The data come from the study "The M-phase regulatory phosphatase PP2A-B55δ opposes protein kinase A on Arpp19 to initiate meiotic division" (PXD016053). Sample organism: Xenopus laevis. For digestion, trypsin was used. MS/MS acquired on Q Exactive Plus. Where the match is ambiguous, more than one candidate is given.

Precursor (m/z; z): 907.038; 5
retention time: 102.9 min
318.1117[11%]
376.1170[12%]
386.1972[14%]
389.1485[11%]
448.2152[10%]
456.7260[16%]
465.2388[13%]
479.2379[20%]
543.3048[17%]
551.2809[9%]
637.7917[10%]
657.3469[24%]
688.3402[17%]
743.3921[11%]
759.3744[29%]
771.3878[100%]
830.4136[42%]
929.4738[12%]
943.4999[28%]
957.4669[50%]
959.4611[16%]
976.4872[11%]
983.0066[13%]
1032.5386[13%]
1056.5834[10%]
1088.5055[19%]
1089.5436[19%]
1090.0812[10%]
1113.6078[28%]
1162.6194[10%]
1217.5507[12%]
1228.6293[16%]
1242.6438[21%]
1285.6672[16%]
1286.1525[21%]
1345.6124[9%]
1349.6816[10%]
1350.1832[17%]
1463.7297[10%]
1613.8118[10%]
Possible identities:
1. RAAPFNNWMEGAMEDLQDMFIVHTIEEIEGLIAAHEQFK: 0.99
PTMs: none
Intensity explained: 80%
Stretches of unproven order: R1-F5, M13-E14, D15-L16, Q17-M19, F20-I21, H23-I25, E26-I28, E36-K39
Peak labels: MEG internal (318.1117) | MED internal (376.1170) | b7^2 (386.1972) | MEGA internal (389.1485) | b8^2 (479.2379) | b5 (543.3048) | y4 (551.2809) | b11^2 (637.7917) | b6 (657.3469) | y5 (688.3402) | a7 (743.3921) | y6 (759.3744) | b7 (771.3878) | y7 (830.4136) | a8 (929.4738) | y8 (943.4999) | b8 (957.4669) | y17^2 (983.0066) | y18^2 (1032.5386) | y9 (1056.5834) | b9 (1088.5055) | y10 (1113.6078) | y20^2 (1162.6194) | b10 (1217.5507) | y11 (1242.6438) | b12 (1345.6124) | y23^2 (1349.6816) | y23^2 isotope (1350.1832) | y25^2 (1463.7297) | y14 (1613.8118)